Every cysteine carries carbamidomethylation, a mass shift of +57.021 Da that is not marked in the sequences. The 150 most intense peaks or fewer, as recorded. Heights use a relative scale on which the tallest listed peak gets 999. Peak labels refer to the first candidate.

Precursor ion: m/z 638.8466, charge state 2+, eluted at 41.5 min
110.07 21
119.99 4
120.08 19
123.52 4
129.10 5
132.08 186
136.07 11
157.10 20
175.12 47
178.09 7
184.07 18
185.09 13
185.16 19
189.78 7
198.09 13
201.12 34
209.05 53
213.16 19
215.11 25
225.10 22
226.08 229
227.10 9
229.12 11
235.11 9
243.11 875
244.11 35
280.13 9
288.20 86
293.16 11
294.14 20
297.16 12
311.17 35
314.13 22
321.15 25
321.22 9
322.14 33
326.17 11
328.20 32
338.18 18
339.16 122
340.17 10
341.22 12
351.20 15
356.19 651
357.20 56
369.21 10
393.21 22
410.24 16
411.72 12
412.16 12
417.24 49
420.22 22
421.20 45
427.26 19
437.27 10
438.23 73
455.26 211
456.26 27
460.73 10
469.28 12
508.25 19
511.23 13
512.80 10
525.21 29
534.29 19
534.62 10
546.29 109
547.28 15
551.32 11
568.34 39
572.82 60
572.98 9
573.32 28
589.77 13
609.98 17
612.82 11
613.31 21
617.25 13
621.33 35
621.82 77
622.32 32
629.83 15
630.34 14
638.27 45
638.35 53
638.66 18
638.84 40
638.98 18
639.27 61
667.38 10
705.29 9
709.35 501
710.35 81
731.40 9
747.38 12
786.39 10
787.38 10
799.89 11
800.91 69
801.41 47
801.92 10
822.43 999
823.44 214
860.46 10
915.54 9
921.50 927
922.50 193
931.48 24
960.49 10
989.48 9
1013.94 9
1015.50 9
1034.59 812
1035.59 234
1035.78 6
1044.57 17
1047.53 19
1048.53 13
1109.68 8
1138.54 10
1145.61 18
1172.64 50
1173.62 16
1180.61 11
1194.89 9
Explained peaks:
* 822.43 = y_6
* 921.50 = y_7
* 243.11 = b_2
* 1034.59 = y_8
* 356.19 = b_3
* 709.35 = y_5
* 1035.59 = y_8 13C
* 226.08 = b_2-NH3
* 823.44 = y_6 13C
* 455.26 = b_4
* 922.50 = y_7 13C
* 339.16 = b_3-NH3
* 546.29 = y_4
* 288.20 = y_2
* 710.35 = y_5 13C
* 438.23 = b_4-NH3
* 572.82 = y_9-H2O 2+
* 357.20 = b_3 13C
* 417.24 = y_3
* 175.12 = y_1
* 568.34 = b_5
* 244.11 = b_2 13C
* 328.20 = a_3
* 573.32 = y_9-H2O 2+ 13C
* 456.26 = b_4 13C
* 215.11 = a_2
* 225.10 = b_2-H2O
* 427.26 = a_4
* 213.16 = internal-LV
* 185.16 = internal-LV-CO
* 1145.61 = y_9-NH3
* 338.18 = b_3-H2O
* 547.28 = y_4 13C
* 411.72 = y_6 2+
* 341.22 = internal-QLV
* 551.32 = b_5-NH3
* 136.07 = imm(Y)
* 340.17 = b_3-NH3 13C
* 989.48 = b_8
* 731.40 = b_6
Best match: NQLVIYEEIR
Posterior probability: 99%
Also possible: nothing close
PTMs: none
Elemental formula: C57H93N15O18
Calculated monoisotopic mass: 1275.6823 Da
Matched intensity: 79%
Measured neutral mass: 1275.679 Da
Order not fixed by the main ion series: N1-Q2

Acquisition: Recorded for this sample: run type: standard. Fragmentation mode: HCD. Sample: chemically synthesised peptides.